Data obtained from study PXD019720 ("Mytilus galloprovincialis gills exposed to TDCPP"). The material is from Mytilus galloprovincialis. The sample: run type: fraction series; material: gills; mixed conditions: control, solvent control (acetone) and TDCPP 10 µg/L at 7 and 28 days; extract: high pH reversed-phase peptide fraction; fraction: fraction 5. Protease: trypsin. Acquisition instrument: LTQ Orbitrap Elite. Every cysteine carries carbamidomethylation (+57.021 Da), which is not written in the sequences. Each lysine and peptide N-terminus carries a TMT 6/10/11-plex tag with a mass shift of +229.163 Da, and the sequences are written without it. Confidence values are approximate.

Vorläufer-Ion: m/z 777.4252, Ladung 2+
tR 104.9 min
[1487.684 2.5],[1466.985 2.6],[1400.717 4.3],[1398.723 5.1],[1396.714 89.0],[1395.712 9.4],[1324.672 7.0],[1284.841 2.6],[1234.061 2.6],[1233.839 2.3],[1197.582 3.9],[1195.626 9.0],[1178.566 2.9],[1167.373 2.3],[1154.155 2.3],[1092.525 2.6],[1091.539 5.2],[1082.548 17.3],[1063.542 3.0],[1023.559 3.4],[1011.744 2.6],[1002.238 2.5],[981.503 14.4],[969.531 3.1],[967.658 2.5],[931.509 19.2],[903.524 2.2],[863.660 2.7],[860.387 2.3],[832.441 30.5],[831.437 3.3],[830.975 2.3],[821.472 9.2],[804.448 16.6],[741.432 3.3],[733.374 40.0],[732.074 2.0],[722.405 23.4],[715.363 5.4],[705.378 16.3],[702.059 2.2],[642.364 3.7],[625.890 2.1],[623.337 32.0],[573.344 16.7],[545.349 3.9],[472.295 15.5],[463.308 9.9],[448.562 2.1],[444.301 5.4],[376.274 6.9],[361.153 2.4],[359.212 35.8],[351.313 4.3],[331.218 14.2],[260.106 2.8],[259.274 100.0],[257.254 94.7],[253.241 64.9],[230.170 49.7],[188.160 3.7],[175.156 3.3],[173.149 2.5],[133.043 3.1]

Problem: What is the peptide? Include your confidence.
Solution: ELTCVVCSK
Confidence in the match: 98%

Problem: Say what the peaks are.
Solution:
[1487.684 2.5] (none),[1466.985 2.6] (none),[1400.717 4.3] (none),[1398.723 5.1] (none),[1396.714 89.0] (none),[1395.712 9.4] (none),[1324.672 7.0] (none),[1284.841 2.6] (none),[1234.061 2.6] (none),[1233.839 2.3] (none),[1197.582 3.9] (none),[1195.626 9.0] (y8),[1178.566 2.9] (b8),[1167.373 2.3] (none),[1154.155 2.3] (none),[1092.525 2.6] (none),[1091.539 5.2] (b7),[1082.548 17.3] (y7),[1063.542 3.0] (a7),[1023.559 3.4] (none),[1011.744 2.6] (none),[1002.238 2.5] (none),[981.503 14.4] (y6),[969.531 3.1] (none),[967.658 2.5] (none),[931.509 19.2] (b6),[903.524 2.2] (none),[863.660 2.7] (none),[860.387 2.3] (none),[832.441 30.5] (b5),[831.437 3.3] (none),[830.975 2.3] (none),[821.472 9.2] (y5),[804.448 16.6] (y5-NH3),[741.432 3.3] (none),[733.374 40.0] (b4),[732.074 2.0] (none),[722.405 23.4] (y4),[715.363 5.4] (b4-H2O),[705.378 16.3] (y4-NH3),[702.059 2.2] (none),[642.364 3.7] (none),[625.890 2.1] (none),[623.337 32.0] (y3),[573.344 16.7] (b3),[545.349 3.9] (a3),[472.295 15.5] (b2),[463.308 9.9] (y2),[448.562 2.1] (none),[444.301 5.4] (a2),[376.274 6.9] (y1),[361.153 2.4] (int TCV),[359.212 35.8] (b1),[351.313 4.3] (none),[331.218 14.2] (a1),[260.106 2.8] (int CV),[259.274 100.0] (none),[257.254 94.7] (none),[253.241 64.9] (none),[230.170 49.7] (intact tag),[188.160 3.7] (none),[175.156 3.3] (none),[173.149 2.5] (none),[133.043 3.1] (Imm-C(cam))

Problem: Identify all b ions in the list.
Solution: b1, b2, b3, b4, b5, b6, b7 and b8.

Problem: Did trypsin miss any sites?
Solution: None.